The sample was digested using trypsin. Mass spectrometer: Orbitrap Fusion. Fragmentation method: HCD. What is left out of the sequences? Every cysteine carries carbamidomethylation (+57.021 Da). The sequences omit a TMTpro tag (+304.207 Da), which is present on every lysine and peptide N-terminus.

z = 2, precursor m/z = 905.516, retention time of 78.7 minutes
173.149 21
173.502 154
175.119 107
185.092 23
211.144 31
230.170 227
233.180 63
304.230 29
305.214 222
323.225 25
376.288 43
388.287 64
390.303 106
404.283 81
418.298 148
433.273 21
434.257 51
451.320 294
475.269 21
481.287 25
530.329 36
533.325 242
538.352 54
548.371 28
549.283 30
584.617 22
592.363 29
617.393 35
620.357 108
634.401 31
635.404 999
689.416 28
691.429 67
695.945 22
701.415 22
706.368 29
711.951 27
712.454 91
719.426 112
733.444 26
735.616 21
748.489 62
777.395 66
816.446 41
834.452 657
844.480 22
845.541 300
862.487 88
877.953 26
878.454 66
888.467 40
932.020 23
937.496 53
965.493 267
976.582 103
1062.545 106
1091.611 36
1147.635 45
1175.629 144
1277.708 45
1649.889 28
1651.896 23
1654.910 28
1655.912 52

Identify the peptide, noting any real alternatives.
LDSVDMPLPSK, 0.99

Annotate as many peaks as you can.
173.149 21 none
173.502 154 none
175.119 107 none
185.092 23 int(PS)
211.144 31 int(PL)
230.170 227 none
233.180 63 none
304.230 29 none
305.214 222 intact tag
323.225 25 none
376.288 43 none
388.287 64 none
390.303 106 a1
404.283 81 none
418.298 148 b1
433.273 21 none
434.257 51 none
451.320 294 y1
475.269 21 none
481.287 25 none
530.329 36 none
533.325 242 b2
538.352 54 y2
548.371 28 none
549.283 30 none
584.617 22 none
592.363 29 a3
617.393 35 y3-H2O
620.357 108 b3
634.401 31 none
635.404 999 y3
689.416 28 none
691.429 67 a4
695.945 22 none
701.415 22 b4-H2O
706.368 29 none
711.951 27 none
712.454 91 none
719.426 112 b4
733.444 26 none
735.616 21 none
748.489 62 y4
777.395 66 none
816.446 41 b5-H2O
834.452 657 b5
844.480 22 none
845.541 300 y5
862.487 88 none
877.953 26 none
878.454 66 none
888.467 40 none
932.020 23 none
937.496 53 a6
965.493 267 b6
976.582 103 y6
1062.545 106 b7
1091.611 36 y7
1147.635 45 a8
1175.629 144 b8
1277.708 45 y9
1649.889 28 none
1651.896 23 none
1654.910 28 none
1655.912 52 none

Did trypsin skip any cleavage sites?
The peptide contains none.